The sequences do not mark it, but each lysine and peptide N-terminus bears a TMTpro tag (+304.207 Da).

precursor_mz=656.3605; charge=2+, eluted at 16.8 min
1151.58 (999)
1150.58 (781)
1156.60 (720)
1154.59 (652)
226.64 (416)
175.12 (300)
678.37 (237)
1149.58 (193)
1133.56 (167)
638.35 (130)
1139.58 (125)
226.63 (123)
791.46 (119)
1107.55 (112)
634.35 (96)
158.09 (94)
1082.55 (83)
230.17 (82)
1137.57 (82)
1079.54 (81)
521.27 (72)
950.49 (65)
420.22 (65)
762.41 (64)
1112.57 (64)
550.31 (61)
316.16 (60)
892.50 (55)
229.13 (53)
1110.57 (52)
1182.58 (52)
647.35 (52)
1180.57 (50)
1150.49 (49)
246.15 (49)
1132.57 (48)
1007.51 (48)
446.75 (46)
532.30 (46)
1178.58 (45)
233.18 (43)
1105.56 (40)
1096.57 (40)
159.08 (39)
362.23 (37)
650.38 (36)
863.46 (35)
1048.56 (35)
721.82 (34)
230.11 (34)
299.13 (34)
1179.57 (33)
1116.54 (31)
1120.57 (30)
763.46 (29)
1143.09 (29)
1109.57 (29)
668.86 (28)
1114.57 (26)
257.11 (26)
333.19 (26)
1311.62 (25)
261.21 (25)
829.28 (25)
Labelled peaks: 158.09 -> y1-NH3, 175.12 -> y1, 229.13 -> y2-NH3, 246.15 -> y2, 316.16 -> y3-NH3, 333.19 -> y3, 362.23 -> b1, 420.22 -> y4, 521.27 -> y5, 532.30 -> b3-H2O, 550.31 -> b3, 634.35 -> y6, 647.35 -> precursor-H2O++, 650.38 -> a4, 678.37 -> b4, 762.41 -> y7, 763.46 -> a5, 791.46 -> b5, 863.46 -> y8, 892.50 -> b6, 950.49 -> y9, 1048.56 -> b8-H2O, 1120.57 -> b9-NH3
Peptide: GSTQLTSSAR
Assignment confidence: confident
Runners-up: nothing close
Elemental formula: C47[13C]7H95N15[15N]2O20 | Monoisotopic mass: 1310.7115 Da | Precursor mass error: -3.8 ppm | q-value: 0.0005 | Protein's organism: Mus musculus | Observed mass: 1310.706 Da | Residues the ladder does not order: none

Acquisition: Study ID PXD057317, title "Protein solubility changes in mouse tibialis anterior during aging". Organism of origin: Mus musculus. Experimental condition: material: tibialis anterior muscle; fraction: 54. Protease for the digest: trypsin. How were the spectra acquired? On Orbitrap Exploris 480, using HCD.